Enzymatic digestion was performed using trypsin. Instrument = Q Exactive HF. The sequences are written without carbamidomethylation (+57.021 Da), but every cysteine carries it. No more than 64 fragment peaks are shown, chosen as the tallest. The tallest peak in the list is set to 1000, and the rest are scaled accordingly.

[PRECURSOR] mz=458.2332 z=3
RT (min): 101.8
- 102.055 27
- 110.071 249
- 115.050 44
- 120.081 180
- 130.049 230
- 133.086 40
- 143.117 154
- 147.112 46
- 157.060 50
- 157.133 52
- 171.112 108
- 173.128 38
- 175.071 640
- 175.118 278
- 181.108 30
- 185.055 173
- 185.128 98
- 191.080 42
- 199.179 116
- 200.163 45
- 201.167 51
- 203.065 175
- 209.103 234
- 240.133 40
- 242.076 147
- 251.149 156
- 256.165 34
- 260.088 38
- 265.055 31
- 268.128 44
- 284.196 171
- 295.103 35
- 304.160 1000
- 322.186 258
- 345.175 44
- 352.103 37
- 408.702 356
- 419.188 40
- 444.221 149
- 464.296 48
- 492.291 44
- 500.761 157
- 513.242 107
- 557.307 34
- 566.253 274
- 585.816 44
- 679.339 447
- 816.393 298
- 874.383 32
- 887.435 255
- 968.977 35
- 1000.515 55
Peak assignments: [(175.118, "y1"), (304.160, "y2"), (419.188, "y3"), (566.253, "y4"), (679.339, "y5"), (816.393, "y6"), (408.702, "y6(2+)"), (887.435, "y7"), (444.221, "y7(2+)"), (1000.515, "y8"), (500.761, "y8(2+)"), (557.307, "y9(2+)"), (585.816, "y10(2+)"), (203.065, "b2"), (260.088, "b3"), (185.055, "b2-18"), (242.076, "b3-18"), (175.071, "a2"), (143.117, "internal GI-28"), (157.133, "internal IA-28"), (171.112, "internal GI"), (181.108, "internal AH-28"), (185.128, "internal IA"), (209.103, "internal AH"), (251.149, "internal HL"), (284.196, "internal GII"), (322.186, "internal IAH"), (513.242, "internal HLFD"), (102.055, "immonium E"), (110.071, "immonium H"), (120.081, "immonium F")]
Best hit: DSGIIAHLFDER (prob. 0.99)
PTMs: none | Formula: C60H93N17O20 | Error: -0.4 ppm | Cleavages seen: 10 of 11